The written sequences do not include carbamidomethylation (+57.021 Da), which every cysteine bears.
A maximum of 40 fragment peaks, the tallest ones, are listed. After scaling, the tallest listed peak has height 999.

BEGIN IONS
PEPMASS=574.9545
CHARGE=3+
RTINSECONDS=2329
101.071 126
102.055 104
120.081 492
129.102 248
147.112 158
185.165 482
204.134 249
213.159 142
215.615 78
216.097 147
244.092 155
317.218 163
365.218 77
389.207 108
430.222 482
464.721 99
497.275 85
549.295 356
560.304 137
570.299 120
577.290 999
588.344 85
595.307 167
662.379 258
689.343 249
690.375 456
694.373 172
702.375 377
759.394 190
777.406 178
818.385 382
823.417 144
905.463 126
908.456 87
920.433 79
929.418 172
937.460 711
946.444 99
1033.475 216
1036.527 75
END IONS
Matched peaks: 147.11: y1 +K | 204.13: y2 +G | 317.22: y3 +L | 560.30: y5 +NE | 689.34: y6 +E | 818.39: y7 +E | 946.44: y8 +Q | 1033.48: y9 +S | 430.22: b3 +RIC | 215.62: b3++ | 577.29: b4 +F | 690.38: b5 +L | 777.41: b6 +S | 389.21: b6++ | 905.46: b7 +Q | 129.10: y1-H2O | 929.42: y8-NH3 | 464.72: y8-H2O++ | 759.39: b6-H2O | 549.30: a4 | 662.38: a5 | 216.10: internal SQ | 244.09: internal EN | 101.07: Q immonium | 102.06: E immonium | 120.08: F immonium
Possible peptides:
1. RICFLSQEENELGK (99%)
Elemental formula: C73H119N21O25S
Theoretical neutral mass: 1721.8407 Da
Precursor mass error: +0.6 ppm
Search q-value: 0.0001
Taxon: Homo sapiens
Observed mass: 1721.842 Da

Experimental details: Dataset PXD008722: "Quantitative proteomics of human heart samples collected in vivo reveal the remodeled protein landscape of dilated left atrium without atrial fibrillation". Sample origin: Homo sapiens. Recorded for this sample: material: right atrium biopsy; clinical group: mitral valve regurgitation; fraction: 12. The digestion used trypsin. Acquisition details: instrument Q Exactive, fragmentation HCD.